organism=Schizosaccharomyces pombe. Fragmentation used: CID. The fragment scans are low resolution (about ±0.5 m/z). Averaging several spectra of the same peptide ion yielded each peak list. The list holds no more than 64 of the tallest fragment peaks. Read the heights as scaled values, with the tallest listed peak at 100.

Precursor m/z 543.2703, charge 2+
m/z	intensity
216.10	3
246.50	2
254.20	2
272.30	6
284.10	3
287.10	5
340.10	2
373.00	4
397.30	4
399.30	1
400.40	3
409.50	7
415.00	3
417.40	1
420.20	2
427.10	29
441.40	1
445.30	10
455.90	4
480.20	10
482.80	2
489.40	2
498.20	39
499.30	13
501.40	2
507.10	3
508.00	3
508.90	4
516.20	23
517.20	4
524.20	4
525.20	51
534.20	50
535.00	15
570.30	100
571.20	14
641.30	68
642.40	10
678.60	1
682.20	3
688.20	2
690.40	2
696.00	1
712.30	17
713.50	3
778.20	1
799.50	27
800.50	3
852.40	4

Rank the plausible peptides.
TGGASAAPSNPR
Chance of being right: 0.99

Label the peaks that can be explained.
- b3, 216.10
- y2, 272.30
- b4, 287.10
- y8 2+, 400.40
- b6-H2O, 427.10
- b6, 445.30
- b7-H2O, 498.20
- b7-H2O 13C, 499.30
- b7, 516.20
- b7 13C, 517.20
- precursor-H2O 2+, 534.20
- y5, 570.30
- y5 13C, 571.20
- y6, 641.30
- y6 13C, 642.40
- y7, 712.30
- y8, 799.50
- y8 13C, 800.50
- y9-H2O, 852.40